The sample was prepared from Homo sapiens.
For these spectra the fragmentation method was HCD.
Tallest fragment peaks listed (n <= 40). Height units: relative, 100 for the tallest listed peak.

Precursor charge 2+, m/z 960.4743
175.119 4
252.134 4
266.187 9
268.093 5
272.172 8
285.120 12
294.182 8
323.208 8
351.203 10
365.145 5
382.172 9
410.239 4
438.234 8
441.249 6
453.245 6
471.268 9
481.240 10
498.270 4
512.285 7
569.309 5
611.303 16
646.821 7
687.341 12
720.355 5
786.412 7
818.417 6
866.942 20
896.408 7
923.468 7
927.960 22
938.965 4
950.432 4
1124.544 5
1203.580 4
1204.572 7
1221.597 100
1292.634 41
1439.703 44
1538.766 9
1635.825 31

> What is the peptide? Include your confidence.
- (carb)-SGPPVFAPSNHVSEAQPR, very strong, 99%

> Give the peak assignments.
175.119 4 y_1
252.134 4 int GPP
266.187 9 unassigned
268.093 5 unassigned
272.172 8 y_2
285.120 12 b_3
294.182 8 int PPV
323.208 8 unassigned
351.203 10 int GPPV
365.145 5 unassigned
382.172 9 b_4
410.239 4 unassigned
438.234 8 unassigned
441.249 6 int PPVF
453.245 6 a_5
471.268 9 y_4
481.240 10 b_5
498.270 4 unassigned
512.285 7 int PPVFA
569.309 5 unassigned
611.303 16 y_11²⁺
646.821 7 y_12²⁺
687.341 12 y_6
720.355 5 y_13²⁺
786.412 7 y_7
818.417 6 y_15²⁺
866.942 20 y_16²⁺
896.408 7 unassigned
923.468 7 y_8
927.960 22 unassigned
938.965 4 unassigned
950.432 4 unassigned
1124.544 5 y_10
1203.580 4 y_11-H2O
1204.572 7 y_11-NH3
1221.597 100 y_11
1292.634 41 y_12
1439.703 44 y_13
1538.766 9 y_14
1635.825 31 y_15